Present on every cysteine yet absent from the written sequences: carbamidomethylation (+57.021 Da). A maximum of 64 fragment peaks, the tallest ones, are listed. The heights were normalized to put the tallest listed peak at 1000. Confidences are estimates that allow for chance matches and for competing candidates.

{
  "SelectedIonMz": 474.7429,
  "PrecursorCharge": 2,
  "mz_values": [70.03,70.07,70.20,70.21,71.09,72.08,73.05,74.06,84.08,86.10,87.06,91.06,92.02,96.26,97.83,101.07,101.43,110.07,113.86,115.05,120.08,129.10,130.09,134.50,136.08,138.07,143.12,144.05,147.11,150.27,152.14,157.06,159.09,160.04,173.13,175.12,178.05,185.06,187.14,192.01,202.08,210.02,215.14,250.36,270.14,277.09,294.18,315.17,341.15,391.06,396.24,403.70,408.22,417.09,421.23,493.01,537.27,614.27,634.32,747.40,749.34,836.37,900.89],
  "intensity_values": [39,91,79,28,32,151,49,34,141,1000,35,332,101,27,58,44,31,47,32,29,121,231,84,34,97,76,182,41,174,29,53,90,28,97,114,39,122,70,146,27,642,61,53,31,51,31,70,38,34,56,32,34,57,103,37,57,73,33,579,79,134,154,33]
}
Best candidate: SNLPENFK [0.99]
Share of listed intensity explained: 52%
Neutral mass: 947.471 Da
Peak identities: 70.07 [immonium P], 84.08 [immonium K-NH3], 86.10 [immonium L/I], 87.06 [immonium N], 120.08 [immonium F], 129.10 [y1-H2O+], 130.09 [y1-NH3+], 147.11 [y1+], 185.06 [b2-NH3+], 202.08 [b2+], 294.18 [y2+], 315.17 [b3+], 408.22 [y3+], 537.27 [y4+], 634.32 [y5+], 747.40 [y6+]

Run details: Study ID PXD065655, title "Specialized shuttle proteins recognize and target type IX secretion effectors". The biological source of the sample is Flavobacterium johnsoniae. Conditions of this sample: strain: CJ1827 (streptomycin-resistant derivative of ATCC 17061); material: cell lysate; medium: Casitone Yeast Extract (CYE); extract: anti-GFP co-immunoprecipitation after DSSO cross-linking. The digesting enzyme was trypsin. The spectra were recorded on Q Exactive Plus. The peak lists were processed by MaxQuant, which moves fragments of known charge to their 1+ m/z.